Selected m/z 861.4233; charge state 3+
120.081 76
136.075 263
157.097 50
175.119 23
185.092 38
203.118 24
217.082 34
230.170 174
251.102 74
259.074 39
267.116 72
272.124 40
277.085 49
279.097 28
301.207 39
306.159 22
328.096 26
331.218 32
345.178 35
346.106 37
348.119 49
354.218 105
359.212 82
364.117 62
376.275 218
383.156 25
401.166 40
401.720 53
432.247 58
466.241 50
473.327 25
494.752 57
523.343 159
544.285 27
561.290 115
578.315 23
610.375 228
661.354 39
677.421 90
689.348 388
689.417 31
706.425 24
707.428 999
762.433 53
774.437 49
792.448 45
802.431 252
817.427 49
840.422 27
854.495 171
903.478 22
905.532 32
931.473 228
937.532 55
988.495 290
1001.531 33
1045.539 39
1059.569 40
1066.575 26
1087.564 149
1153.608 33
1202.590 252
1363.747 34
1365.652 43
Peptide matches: {"[TMT6plex]-AMEQIEGVDYSEM[Oxidation]FPSFK[TMT6plex]": "99%"}
PTMs: a TMT 6/10/11-plex tag on the N-terminus, oxidation on M13 and a TMT 6/10/11-plex tag on K18
Precursor mass error: -0.2 ppm
Share of listed intensity explained: 83%
Source protein: Large ribosomal subunit protein uL10 (rplJ, A0A411DI83)
Protein positions: 61-78
Precursor neutral mass: 2581.248 Da
Peaks accounted for:
120.081 76 imm(F)
136.075 263 imm(Y)
157.097 50 int(GV)
175.119 23 n/a
185.092 38 int(PS)
203.118 24 n/a
217.082 34 int(SE)
230.170 174 cleaved tag
251.102 74 int(YS)
259.074 39 int(EM[Oxidation]-H2O)
267.116 72 n/a
272.124 40 int(GVD)
277.085 49 int(EM[Oxidation])
279.097 28 int(DY)
301.207 39 b1
306.159 22 n/a
328.096 26 n/a
331.218 32 n/a
345.178 35 n/a
346.106 37 int(SEM[Oxidation]-H2O)
348.119 49 n/a
354.218 105 y4++
359.212 82 n/a
364.117 62 int(SEM[Oxidation])
376.275 218 y1
383.156 25 n/a
401.166 40 int(EGVD)
401.720 53 n/a
432.247 58 b2
466.241 50 n/a
473.327 25 n/a
494.752 57 n/a
523.343 159 y2
544.285 27 n/a
561.290 115 b3
578.315 23 n/a
610.375 228 y3
661.354 39 a4
677.421 90 n/a
689.348 388 b4
689.417 31 y4-H2O
706.425 24 n/a
707.428 999 y4
762.433 53 n/a
774.437 49 a5
792.448 45 n/a
802.431 252 b5
817.427 49 n/a
840.422 27 n/a
854.495 171 y5
903.478 22 a6
905.532 32 n/a
931.473 228 b6
937.532 55 y6-CH4SO
988.495 290 b7
1001.531 33 y6
1045.539 39 n/a
1059.569 40 a8
1066.575 26 y7-CH4SO
1087.564 149 b8
1153.608 33 y8-CH4SO
1202.590 252 b9
1363.747 34 n/a
1365.652 43 b10

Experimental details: The sample under study is from Chryseobacterium sp. P567. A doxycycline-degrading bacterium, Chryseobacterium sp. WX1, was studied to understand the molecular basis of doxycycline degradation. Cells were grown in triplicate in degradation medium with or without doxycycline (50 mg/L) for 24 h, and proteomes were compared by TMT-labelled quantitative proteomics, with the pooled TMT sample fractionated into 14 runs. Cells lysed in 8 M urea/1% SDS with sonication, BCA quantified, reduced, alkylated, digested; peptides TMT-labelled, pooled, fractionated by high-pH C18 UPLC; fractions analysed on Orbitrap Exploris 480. Sample details: strain: WX1; material: cells; time: 24 h; medium: doxycycline degradation medium. The sample was digested using trypsin. Fragmentation by HCD; spectra measured on Orbitrap Exploris 480.